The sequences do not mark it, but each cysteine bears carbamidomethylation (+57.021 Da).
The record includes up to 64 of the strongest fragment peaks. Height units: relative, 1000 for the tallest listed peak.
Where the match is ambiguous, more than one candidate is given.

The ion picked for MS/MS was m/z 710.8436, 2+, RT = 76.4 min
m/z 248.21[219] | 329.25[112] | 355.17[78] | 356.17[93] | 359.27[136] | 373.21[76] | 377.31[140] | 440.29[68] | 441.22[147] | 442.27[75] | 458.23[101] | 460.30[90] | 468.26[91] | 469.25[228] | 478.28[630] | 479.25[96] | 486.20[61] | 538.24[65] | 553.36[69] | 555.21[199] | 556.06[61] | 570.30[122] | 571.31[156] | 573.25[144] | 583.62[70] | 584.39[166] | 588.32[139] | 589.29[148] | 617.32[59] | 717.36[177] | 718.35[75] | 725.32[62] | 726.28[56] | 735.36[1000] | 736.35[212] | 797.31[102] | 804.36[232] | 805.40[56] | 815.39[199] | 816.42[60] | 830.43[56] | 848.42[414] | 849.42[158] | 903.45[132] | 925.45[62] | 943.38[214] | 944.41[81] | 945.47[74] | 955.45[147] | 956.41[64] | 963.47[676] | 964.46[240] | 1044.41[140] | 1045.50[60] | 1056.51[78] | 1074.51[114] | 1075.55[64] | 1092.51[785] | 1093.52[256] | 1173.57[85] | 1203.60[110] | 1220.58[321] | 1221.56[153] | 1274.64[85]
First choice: SIQEDLEQTETK [99%]
Mods: none
Chemical formula: C58H97N15O26
Calculated mass: 1419.6729 Da
Intensity explained: 76%
Bonds covered: 10 of 11
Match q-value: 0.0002
Protein: Trigger factor (tig, Q6MH01)
Location: 270-281
Protein's organism: Bdellovibrio bacteriovorus
Annotated peaks:
- y2+, 248.21
- y3+, 377.31
- y4+, 478.28
- y6+, 735.36
- y7+, 848.42
- y8+, 963.47
- y9+, 1092.51
- y10+, 1220.58
- b3+, 329.25
- b4+, 458.23
- b5+, 573.25
- b7+, 815.39
- b8+, 943.38
- b9+, 1044.41
- b10+, 1173.57
- b11+, 1274.64
- y4-H2O+, 460.30
- y5-H2O+, 588.32
- y5-NH3+, 589.29
- y6-H2O+, 717.36
- y7-H2O+, 830.43
- y9-H2O+, 1074.51
- b4-H2O+, 440.29
- b4-NH3+, 441.22
- b5-H2O+, 555.21
- b7-H2O+, 797.31
- b8-H2O+, 925.45
- y3-H2O+ or y6-H2O++, 359.27
- y4+ isotope, 479.25
- b5-H2O+ isotope, 556.06
- y6+ isotope, 736.35
- b7+ isotope, 816.42
- y7+ isotope, 849.42
- b8+ isotope, 944.41
- y8+ isotope, 964.46
- b9+ isotope, 1045.50
- y9+ isotope, 1093.52
- y10+ isotope, 1221.56

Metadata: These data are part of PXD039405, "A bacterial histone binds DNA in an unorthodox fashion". Sample conditions: organism: Bdellovibrio bacteriovorus; material: cells; extract: sucrose gradient top fraction (soluble cytosolic proteins); method: LTQ Orbitrap Velos, CID, 120 min stepped gradient. enzyme=trypsin. The method of fragmentation was CID. Fragment tolerance: 0.5 m/z.